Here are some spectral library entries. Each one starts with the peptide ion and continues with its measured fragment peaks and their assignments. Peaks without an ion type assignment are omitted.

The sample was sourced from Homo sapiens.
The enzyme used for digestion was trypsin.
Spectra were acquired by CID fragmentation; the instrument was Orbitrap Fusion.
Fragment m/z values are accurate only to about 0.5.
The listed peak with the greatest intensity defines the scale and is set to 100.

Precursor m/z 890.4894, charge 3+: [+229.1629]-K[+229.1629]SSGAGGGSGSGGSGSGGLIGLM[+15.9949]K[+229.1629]
674.91 18 b12++
693.38 83 y4
694.41 19 y4 isotope
775.52 24 b15++
806.40 37 y5
819.01 65 b16++
847.59 20 b17++
872.58 47 b5-NH3
932.82 100 b19++
1074.10 31 b22++
Conf.: 0.99

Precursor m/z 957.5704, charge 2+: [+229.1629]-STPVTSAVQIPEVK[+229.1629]
376.34 26 y1
418.29 12 b2
475.33 13 y2
701.41 100 y4
702.48 14 y4 isotope
784.44 25 b6-H2O
814.36 13 y5
873.49 23 b7
972.37 23 b8
1100.57 53 b9
1112.48 11 y8
1199.53 11 y9
1213.39 68 b10
1214.40 14 b10 isotope
1300.60 12 y10
1496.97 20 y12
Conf.: 0.99

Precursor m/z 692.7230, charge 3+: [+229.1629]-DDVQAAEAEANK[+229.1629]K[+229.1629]
376.38 13 y1
460.18 50 b2 or y4++
559.43 100 b3
758.27 9 b5
759.64 14 y10++
851.24 13 b12++
866.65 15 y12++
Conf.: 0.99